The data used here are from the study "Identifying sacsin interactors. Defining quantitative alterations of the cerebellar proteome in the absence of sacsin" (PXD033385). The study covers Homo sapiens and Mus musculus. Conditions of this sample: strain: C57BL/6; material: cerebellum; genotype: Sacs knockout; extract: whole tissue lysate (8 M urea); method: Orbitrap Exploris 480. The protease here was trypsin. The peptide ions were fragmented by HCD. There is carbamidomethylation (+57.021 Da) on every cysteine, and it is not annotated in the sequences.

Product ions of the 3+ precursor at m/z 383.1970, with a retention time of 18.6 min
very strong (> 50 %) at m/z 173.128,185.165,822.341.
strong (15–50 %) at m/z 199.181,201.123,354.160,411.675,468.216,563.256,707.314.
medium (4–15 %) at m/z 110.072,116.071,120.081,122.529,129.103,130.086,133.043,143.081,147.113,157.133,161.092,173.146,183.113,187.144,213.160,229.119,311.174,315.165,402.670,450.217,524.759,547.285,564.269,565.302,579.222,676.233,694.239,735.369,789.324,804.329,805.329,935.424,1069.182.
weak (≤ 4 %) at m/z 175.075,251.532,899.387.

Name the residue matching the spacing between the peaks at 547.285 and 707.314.
The difference is 160.029, which corresponds to cysteine (C) with carbamidomethylation, residue mass 160.031.

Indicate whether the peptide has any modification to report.
No modifications to list.

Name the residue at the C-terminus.
Lysine (K).

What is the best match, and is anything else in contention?
VILDCERDK [99%]

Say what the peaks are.
147.113: y1
547.285: y4
707.314: y5
354.160: y5++
822.341: y6
411.675: y6++
935.424: y7
468.216: y7++
524.759: y8++
213.160: b2
129.103: y1-H2O
130.086: y1-NH3
804.329: y6-H2O
402.670: y6-H2O++
185.165: a2
201.123: int. LD-CO
229.119: int. LD
133.043: imm C(cam)

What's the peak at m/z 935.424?
The ion y7 accounts for m/z 935.424: the last 7 residues (LDCERDK), charge 1+.